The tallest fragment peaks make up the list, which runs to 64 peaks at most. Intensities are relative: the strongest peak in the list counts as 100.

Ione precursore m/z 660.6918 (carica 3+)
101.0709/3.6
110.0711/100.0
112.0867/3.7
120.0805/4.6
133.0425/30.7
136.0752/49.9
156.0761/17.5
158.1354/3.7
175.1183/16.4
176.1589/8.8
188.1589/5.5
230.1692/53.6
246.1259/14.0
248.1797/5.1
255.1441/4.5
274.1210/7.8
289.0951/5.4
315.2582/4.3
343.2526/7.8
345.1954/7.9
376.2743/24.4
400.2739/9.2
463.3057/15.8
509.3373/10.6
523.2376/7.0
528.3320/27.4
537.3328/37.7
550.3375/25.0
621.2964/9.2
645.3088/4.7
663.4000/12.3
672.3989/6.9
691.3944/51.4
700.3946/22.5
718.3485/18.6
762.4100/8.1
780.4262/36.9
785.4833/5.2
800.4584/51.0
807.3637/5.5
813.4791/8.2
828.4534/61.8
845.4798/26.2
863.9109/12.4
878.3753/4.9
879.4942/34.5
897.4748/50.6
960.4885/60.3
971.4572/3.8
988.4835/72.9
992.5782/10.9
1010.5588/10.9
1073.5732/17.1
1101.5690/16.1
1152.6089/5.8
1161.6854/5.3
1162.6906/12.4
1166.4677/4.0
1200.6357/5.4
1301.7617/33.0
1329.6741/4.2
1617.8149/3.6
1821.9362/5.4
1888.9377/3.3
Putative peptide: (+229.16)-IGQYHC(+57.02)IVETSSK(+229.16) [almost certain]
Mods: a TMT 6/10/11-plex tag on the N-terminus, carbamidomethylation on C6 and a TMT 6/10/11-plex tag on K13; Formula: C81[13C]8H144N20[15N]2O26S; Calculated mass: 1979.0552 Da; Error: -0.8 ppm; Neutral mass: 1979.054 Da
Marked peaks:
101.0709 → imm. Q
110.0711 → imm. H
133.0425 → imm. C(cam)
136.0752 → imm. Y
230.1692 → tag ion
246.1259 → internal C(+57.02)I-28
274.1210 → internal C(+57.02)I
315.2582 → a1
343.2526 → b1
376.2743 → y1
400.2739 → b2
463.3057 → y2
528.3320 → b3
550.3375 → y3
663.4000 → a4
691.3944 → b4
718.3485 → y10-17(2+)
762.4100 → y5-18
780.4262 → y5
800.4584 → a5
828.4534 → b5
879.4942 → y6
960.4885 → a6
971.4572 → b6-17
988.4835 → b6
992.5782 → y7
1073.5732 → a7
1101.5690 → b7
1152.6089 → y8
1200.6357 → b8
1329.6741 → b9

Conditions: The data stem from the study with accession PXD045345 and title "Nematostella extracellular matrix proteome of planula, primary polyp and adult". Species of origin: Nematostella vectensis. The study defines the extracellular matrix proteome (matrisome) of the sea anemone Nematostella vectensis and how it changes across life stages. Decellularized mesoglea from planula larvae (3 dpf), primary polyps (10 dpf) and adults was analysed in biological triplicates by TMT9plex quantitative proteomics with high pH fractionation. Recorded for this sample: material: decellularized mesoglea (extracellular matrix). The protease here was trypsin. Note that the instrument was Q Exactive.